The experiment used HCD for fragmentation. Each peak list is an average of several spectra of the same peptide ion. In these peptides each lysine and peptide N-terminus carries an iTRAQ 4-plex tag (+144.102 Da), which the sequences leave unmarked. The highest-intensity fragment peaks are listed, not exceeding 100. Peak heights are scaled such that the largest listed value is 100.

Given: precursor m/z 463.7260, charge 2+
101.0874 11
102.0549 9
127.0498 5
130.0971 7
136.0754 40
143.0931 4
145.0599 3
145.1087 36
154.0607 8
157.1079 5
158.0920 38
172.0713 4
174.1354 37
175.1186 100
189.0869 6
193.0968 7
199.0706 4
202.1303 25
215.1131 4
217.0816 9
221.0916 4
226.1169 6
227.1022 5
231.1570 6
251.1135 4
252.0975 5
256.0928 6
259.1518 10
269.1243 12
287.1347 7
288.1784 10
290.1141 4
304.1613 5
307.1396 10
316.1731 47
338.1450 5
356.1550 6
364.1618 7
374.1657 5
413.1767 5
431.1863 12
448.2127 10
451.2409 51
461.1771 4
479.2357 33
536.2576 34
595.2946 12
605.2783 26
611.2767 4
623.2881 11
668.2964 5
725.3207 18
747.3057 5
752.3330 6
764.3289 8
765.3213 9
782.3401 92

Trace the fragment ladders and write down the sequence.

Charge 2+ and m/z 463.7260 put the neutral mass of the precursor at 925.437 Da.

y series, read from the C-terminus, starting from water plus a proton (19.018):
y1 175.1186: +156.1008 = R
y2 304.1613: +129.0427 = E
y4 448.2127: +144.0514 = a gap that could be G + S
y5 611.2767: +163.0640 = Y
y6 668.2964: +57.0197 = G
y7 725.3207: +57.0243 = G
Whole peptide (MH+) minus the last y ion: 201.12 = G with the terminal +144.10

The b series goes from the N-terminus, and its starting value is a proton (1.007):
b1 202.1303: +201.1230 = G with the terminal +144.10
b2 259.1518: +57.0215 = G
b3 316.1731: +57.0213 = G
b4 479.2357: +163.0626 = Y
b5 536.2576: +57.0219 = G
b6 623.2881: +87.0305 = S
b7 752.3330: +129.0449 = E
Mass difference, last b ion to MH+ minus H2O: 156.10 = R

GGGYGSER matches; calculated mass 925.438 Da.

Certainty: 0.99
Fragment matches: 175.12 [y1]; 304.16 [y2]; 448.21 [y4]; 611.28 [y5]; 668.30 [y6]; 725.32 [y7]; 202.13 [b1]; 259.15 [b2]; 316.17 [b3]; 479.24 [b4]; 536.26 [b5]; 623.29 [b6]; 752.33 [b7]; 157.11 [y1-H2O]; 158.09 [y1-NH3]; 287.13 [y2-NH3]; 374.17 [y3-NH3]; 431.19 [y4-NH3]; 605.28 [b6-H2O]; 174.14 [a1]; 231.16 [a2]; 288.18 [a3]; 451.24 [a4]; 595.29 [a6]; 127.05 [int(GS-H2O)]; 145.06 [int(GS)]; 189.09 [int(SE-CO)]; 193.10 [int(GY-CO)]; 199.07 [int(SE-H2O)]; 217.08 [int(SE)]; 221.09 [int(GY)]; 102.05 [immonium E]; 136.08 [immonium Y]; 145.11 [whole tag]